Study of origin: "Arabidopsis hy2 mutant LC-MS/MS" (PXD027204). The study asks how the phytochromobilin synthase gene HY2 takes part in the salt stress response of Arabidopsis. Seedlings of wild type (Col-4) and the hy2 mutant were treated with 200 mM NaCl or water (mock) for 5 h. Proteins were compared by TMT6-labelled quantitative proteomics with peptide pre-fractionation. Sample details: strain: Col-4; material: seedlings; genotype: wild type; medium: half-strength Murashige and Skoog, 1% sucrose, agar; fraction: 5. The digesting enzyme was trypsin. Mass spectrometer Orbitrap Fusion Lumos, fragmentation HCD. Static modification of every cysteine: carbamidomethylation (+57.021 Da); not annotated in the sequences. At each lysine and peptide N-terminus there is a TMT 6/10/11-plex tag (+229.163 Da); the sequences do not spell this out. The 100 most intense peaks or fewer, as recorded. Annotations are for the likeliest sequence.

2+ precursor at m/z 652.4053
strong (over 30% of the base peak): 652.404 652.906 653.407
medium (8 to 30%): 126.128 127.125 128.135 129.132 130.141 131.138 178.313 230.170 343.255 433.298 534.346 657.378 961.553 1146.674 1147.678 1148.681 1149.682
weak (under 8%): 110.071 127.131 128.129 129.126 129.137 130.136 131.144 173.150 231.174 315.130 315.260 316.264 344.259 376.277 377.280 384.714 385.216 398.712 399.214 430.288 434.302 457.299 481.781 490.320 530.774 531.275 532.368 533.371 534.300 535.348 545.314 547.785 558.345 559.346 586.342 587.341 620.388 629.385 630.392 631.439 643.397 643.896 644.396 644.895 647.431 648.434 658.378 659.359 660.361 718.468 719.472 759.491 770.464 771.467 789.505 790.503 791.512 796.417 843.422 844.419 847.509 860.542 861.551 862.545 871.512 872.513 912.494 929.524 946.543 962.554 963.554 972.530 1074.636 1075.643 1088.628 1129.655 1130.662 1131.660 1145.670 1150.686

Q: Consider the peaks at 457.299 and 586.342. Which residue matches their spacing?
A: That is a gap of 129.043, so it matches glutamate (E) (residue mass 129.043).

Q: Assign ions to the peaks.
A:
- y1+ +K, 376.277
- y2+ +G, 433.298
- y3+ +T, 534.346
- y4+ +I, 647.431
- y5+ +A, 718.468
- y6+ +E, 847.509
- y7+ +N, 961.553
- b1+ +I, 343.255
- b2+ +N, 457.299
- b3+ +E, 586.342
- b4+ +A, 657.378
- b5+ +I, 770.464
- b6+ +T, 871.512
- a1+, 315.260
- a3+, 558.345
- a4+, 629.385
- prec-H2O++, 643.397
- prec-NH3++, 643.896
- prec++, 652.404
- int. NEA, 315.130
- tag ion, 230.170
- reporter ion, 126.128
- reporter ion, 127.125
- reporter ion, 127.131
- reporter ion, 128.129
- reporter ion, 128.135
- reporter ion, 129.126
- reporter ion, 129.132
- reporter ion, 129.137
- reporter ion, 130.136
- reporter ion, 130.141
- reporter ion, 131.138
- reporter ion, 131.144
- tag ion isotope, 231.174
- a1+ isotope, 316.264
- b1+ isotope, 344.259
- y1+ isotope, 377.280
- y2+ isotope, 434.302
- y3+ isotope, 535.348
- a3+ isotope, 559.346
- b3+ isotope, 587.341
- prec-NH3++ isotope, 644.396
- prec-NH3++ 2nd isotope, 644.895
- y4+ isotope, 648.434
- prec++ isotope, 652.906
- prec++ 2nd isotope, 653.407
- b4+ isotope, 658.378
- y5+ isotope, 719.472
- b5+ isotope, 771.467
- b6+ isotope, 872.513
- y7+ isotope, 962.554
- y7+ 2nd isotope, 963.554

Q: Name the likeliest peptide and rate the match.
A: INEAITGK
How sure: 99%

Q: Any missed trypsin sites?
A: None were missed.